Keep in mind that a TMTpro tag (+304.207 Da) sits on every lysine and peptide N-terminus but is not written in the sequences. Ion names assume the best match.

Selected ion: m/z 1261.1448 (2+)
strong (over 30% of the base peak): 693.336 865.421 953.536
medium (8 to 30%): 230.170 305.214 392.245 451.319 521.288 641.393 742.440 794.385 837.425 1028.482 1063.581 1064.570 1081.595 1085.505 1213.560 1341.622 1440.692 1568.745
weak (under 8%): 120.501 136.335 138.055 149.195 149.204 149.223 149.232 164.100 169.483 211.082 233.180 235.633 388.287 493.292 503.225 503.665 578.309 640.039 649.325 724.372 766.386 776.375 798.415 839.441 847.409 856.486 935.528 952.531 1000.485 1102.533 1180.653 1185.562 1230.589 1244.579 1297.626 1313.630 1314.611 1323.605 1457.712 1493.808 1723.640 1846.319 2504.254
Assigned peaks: 451.319 = y1; 641.393 = y2; 742.440 = y3; 856.486 = y4; 953.536 = y5; 1081.595 = y6; 1180.653 = y7; 1493.808 = y10; 392.245 = b1; 521.288 = b2; 578.309 = b3; 693.336 = b4; 794.385 = b5; 865.421 = b6; 1028.482 = b7; 1085.505 = b8; 1213.560 = b9; 1341.622 = b10; 1440.692 = b11; 1568.745 = b12; 935.528 = y5-18; 1063.581 = y6-18; 1064.570 = y6-17; 776.375 = b5-18; 847.409 = b6-18; 1323.605 = b10-18; 493.292 = a2; 766.386 = a5; 837.425 = a6; 1000.485 = a7; 1185.562 = a9; 1313.630 = a10; 503.225 = internal-PNTW(kyn); 305.214 = tag ion
Putative peptide: SEGDTAYGQQVQPNTW(kyn)K, probable
Mods: oxidation to kynurenine on W16 | Elemental formula: C97[13C]14H171N25[15N]4O37 | Explained intensity: 83% | Protein: Lipoma-preferred partner homolog (Lpp, Q8BFW7) | Species: Mus musculus | Neutral mass: 2520.275 Da | Order not fixed by the main ion series: none

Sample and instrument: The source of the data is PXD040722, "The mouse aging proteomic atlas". The sample was obtained from Mus musculus. The sample: strain: C57BL/6J; genotype: wild type; mixed in run: ages 6, 15, 24 and 30 months. The protein sample was treated with trypsin for digestion. Acquisition instrument: Orbitrap Fusion Lumos.